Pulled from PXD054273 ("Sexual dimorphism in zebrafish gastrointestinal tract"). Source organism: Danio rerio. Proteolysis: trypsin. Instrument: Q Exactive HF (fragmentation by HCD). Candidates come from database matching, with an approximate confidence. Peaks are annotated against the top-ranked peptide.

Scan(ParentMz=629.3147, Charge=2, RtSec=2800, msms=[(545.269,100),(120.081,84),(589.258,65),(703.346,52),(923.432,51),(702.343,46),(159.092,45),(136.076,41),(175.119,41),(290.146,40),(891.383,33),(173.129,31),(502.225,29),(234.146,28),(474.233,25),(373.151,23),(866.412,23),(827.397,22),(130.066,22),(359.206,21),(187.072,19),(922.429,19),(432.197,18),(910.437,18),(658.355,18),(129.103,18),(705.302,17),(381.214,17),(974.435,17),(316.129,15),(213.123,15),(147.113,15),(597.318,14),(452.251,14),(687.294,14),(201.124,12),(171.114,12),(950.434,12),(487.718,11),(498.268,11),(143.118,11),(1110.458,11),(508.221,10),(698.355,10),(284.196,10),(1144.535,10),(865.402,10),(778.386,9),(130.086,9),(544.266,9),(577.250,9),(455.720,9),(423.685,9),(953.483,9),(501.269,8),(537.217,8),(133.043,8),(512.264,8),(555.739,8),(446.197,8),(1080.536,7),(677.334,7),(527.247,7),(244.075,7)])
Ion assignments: [(120.08, "Imm-F"), (129.10, "y1-H2O"), (130.09, "y1-NH3"), (143.12, "a2"), (147.11, "y1"), (171.11, "b2"), (234.15, "y2"), (284.20, "b3"), (381.21, "y3"), (452.25, "y4"), (455.72, "y8-CH4SO++"), (487.72, "y8++"), (512.26, "y9-CH4SO++"), (544.27, "y9++"), (597.32, "prec-CH4SO++"), (698.36, "y6"), (827.40, "y7"), (910.44, "y8-CH4SO"), (974.44, "y8"), (1080.54, "y10-CH4SO"), (1144.54, "y10")]
Call: LGLM[Oxidation]EM[Oxidation]VAFSK
Match confidence: confident, 99%
Monoisotopic mass: 1256.6145 Da; Mass error: +0.3 ppm; Matched intensity: 26%; Backbone bonds with an ion: 9 of 10; Measured neutral mass: 1256.615 Da; Stretches of unproven order: M6-V7
Probably mixed in: EGFGYLSPDDR [z=2] - y1 175.12, b2 187.07, y2 290.15, y4 502.23, y5 589.26, y6 702.34, y7 865.40, y8 922.43